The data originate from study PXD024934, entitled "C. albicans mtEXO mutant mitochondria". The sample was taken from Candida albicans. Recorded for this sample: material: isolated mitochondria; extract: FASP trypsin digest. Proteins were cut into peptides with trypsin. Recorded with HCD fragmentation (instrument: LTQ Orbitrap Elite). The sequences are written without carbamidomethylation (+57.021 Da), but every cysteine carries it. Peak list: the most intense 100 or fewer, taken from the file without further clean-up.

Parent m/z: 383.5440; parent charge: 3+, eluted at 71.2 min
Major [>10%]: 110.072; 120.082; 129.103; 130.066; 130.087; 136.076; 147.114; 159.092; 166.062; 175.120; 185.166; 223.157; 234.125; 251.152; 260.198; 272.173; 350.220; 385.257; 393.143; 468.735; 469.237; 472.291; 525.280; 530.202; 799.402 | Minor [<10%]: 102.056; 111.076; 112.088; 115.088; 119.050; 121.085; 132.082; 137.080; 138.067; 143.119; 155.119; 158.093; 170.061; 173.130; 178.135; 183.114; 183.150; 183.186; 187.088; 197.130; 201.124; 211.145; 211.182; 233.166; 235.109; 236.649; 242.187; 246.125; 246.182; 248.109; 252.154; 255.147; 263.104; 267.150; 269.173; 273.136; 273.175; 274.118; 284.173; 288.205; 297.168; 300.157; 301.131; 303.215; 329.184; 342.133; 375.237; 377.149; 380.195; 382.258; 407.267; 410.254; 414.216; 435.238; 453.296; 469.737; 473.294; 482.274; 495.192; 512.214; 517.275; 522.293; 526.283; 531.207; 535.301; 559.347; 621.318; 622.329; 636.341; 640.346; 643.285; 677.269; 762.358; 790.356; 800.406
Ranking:
  VLHYNDFLK (near certain, 99%)
Mods: none
Elemental formula: C55H81N13O14
Theoretical neutral mass: 1147.6026 Da
Mass error: +6.6 ppm
Intensity explained: 50%
Bond coverage: 8 of 8
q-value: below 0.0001
Protein: Bifunctional glycerol-3-phosphate/glycerone-phosphate O-acyltransferase (SCT1, A0A1D8PJ38)
Protein positions: 378-386
Organism: Candida albicans
Neutral mass: 1147.610 Da
Peaks accounted for: 110.072: H immonium, 111.076: H immonium isotope, 120.082: F immonium, 121.085: F immonium isotope, 129.103: y1-H2O, 130.087: y1-NH3, 136.076: Y immonium, 137.080: Y immonium isotope, 147.114: y1, 185.166: a2, 242.187: y2-H2O, 260.198: y2, 350.220: b3, 377.149: int NDF, 393.143: int YND, 407.267: y3, 414.216: int LHY, 468.735: y7++, 469.237: y7++ isotope, 469.737: y7++ 2nd isotope, 522.293: y4, 525.280: y8++, 530.202: int HYND, 531.207: int HYND isotope, 636.341: y5, 799.402: y6, 800.406: y6 isotope